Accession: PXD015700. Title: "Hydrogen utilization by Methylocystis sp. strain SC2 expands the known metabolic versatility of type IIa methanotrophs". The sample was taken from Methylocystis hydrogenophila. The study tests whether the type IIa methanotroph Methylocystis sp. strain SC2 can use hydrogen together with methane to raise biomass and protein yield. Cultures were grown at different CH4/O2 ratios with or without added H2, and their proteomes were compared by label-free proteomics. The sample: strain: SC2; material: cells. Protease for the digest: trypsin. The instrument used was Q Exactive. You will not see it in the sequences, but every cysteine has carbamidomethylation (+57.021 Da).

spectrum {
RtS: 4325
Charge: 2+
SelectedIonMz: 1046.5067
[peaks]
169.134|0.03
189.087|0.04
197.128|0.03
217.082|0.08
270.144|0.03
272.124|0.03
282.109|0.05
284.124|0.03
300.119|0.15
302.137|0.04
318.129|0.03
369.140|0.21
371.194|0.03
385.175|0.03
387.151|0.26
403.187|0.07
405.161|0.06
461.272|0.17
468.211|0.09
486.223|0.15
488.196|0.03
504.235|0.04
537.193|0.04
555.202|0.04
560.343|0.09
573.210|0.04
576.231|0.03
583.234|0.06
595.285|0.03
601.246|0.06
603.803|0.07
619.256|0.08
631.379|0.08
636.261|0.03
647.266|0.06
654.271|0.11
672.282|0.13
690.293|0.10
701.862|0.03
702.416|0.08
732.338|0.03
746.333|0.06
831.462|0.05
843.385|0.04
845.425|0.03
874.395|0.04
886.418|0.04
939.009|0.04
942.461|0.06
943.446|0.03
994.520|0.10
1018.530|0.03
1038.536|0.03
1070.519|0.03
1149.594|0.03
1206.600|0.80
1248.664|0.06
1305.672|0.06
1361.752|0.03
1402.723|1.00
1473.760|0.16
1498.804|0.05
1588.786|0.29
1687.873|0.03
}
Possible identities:
1. DTTSVDAPVPDYEAAVGASVK | 99%
Modified residues: none
Intensity explained: 76%
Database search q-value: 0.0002
Protein: Glutamyl-tRNA(Gln) amidotransferase subunit A (gatA, A0A3G8M489)
Position in protein: 242-262
Ion assignments: 169.134 -> internal PV-CO; 189.087 -> a2; 197.128 -> internal PV; 217.082 -> b2; 272.124 -> internal EAA; 284.124 -> internal DAP; 300.119 -> b3-H2O; 302.137 -> internal SVD; 318.129 -> b3; 371.194 -> internal EAAV; 387.151 -> b4-H2O; 405.161 -> b4; 461.272 -> y5; 486.223 -> b5-H2O; 504.235 -> b5; 560.343 -> y6; 576.231 -> internal PDYEA; 595.285 -> y12-NH3(2+); 601.246 -> b6-H2O; 603.803 -> y12(2+); 619.256 -> b6; 631.379 -> y7; 647.266 -> internal PDYEAA; 672.282 -> b7-H2O; 690.293 -> b7; 701.862 -> y14(2+); 702.416 -> y8; 831.462 -> y9; 886.418 -> b9; 994.520 -> y10; 1206.600 -> y12; 1305.672 -> y13; 1402.723 -> y14; 1473.760 -> y15; 1588.786 -> y16; 1687.873 -> y17